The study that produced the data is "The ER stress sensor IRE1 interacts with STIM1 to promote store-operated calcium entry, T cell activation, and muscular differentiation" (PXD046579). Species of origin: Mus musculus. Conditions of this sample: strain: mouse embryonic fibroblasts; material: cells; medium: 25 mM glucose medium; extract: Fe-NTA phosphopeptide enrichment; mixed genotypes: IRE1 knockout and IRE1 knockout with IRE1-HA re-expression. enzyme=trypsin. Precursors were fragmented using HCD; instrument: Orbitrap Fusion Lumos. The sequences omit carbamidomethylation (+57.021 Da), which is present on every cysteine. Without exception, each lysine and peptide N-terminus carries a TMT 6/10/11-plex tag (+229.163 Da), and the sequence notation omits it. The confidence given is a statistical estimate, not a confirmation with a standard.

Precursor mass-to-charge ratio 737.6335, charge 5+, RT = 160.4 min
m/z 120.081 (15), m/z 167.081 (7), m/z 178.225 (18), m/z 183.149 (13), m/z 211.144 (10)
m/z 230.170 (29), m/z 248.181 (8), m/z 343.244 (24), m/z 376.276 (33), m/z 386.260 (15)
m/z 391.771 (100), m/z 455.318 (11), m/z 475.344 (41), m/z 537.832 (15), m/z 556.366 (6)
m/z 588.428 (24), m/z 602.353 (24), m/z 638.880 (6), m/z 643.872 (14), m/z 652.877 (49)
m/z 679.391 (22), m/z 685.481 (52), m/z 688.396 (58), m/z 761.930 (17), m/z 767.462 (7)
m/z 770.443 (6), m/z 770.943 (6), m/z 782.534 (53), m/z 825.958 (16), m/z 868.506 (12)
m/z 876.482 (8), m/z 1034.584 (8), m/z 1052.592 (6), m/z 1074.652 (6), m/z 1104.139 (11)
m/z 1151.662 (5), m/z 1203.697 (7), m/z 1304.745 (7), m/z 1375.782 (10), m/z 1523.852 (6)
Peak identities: y1 = 376.276, y2 = 475.344, y3 = 588.428, y4 = 685.481, y4²⁺ = 343.244, y5 = 782.534, y5²⁺ = 391.771, b6 = 1074.652, b6²⁺ = 537.832, b7 = 1203.697, b7²⁺ = 602.353, b8 = 1304.745, b8²⁺ = 652.877, b9 = 1375.782, b9²⁺ = 688.396, b10²⁺ = 761.930, b11²⁺ = 825.958, b12²⁺ = 876.482, b8-H2O²⁺ = 643.872, b9-H2O²⁺ = 679.391, int. PL-CO = 183.149, int. PL = 211.144, int. PK = 455.318, int. TPK = 556.366, int. PKPSQ = 767.462, int. PKPSQT = 868.506, imm F = 120.081, whole tag = 230.170
What it could be:
* KLSSAEETAFQTPKPSQTPSVPPLVK (confidence 0.90)
Monoisotopic mass: 3683.1321 Da | Share of listed intensity explained: 87% | Stretches of unproven order: K1-E6, P13-V21